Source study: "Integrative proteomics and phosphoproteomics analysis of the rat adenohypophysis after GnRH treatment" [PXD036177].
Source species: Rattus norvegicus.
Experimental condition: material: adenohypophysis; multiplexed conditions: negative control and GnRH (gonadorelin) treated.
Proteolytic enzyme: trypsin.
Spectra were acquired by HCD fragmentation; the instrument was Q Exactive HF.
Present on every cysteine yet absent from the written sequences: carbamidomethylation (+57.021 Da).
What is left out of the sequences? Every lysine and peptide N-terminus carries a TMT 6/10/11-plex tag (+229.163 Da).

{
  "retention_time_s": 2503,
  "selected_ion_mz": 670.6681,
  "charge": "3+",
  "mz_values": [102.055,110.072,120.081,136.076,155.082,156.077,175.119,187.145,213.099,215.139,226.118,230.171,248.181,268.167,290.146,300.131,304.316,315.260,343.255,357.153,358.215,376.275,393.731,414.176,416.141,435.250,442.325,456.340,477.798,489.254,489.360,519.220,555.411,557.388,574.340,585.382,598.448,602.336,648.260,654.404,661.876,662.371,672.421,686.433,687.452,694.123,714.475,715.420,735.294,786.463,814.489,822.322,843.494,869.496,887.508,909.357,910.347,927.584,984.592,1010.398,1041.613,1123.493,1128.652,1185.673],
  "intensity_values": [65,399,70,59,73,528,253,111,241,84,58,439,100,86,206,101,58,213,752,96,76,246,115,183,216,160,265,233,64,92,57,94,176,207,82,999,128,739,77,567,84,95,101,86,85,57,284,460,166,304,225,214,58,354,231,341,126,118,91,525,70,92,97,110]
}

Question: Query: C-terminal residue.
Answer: R, that is, arginine.

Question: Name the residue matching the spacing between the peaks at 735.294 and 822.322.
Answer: The interval measures 87.028 and matches serine (S), residue mass 87.032.

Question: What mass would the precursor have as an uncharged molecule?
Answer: The calculation (m/z − 1.00728) × 3 returns 2008.982 Da.

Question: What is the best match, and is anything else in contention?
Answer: DSGIIATITSSSENDDR, probability 99%

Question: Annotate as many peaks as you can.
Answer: 102.055 immonium E, 175.119 y1, 230.171 tag ion, 290.146 y2, 489.254 b3, 519.220 y4, 574.340 a4, 602.336 b4, 648.260 y5, 715.420 b5, 735.294 y6, 786.463 b6, 822.322 y7, 869.496 b7-H2O, 887.508 b7, 909.357 y8, 1010.398 y9, 1123.493 y10

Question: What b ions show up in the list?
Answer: b3, b4, b5, b6 and b7.

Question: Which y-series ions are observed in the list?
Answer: y1, y2, y4, y5, y6, y7, y8, y9 and y10.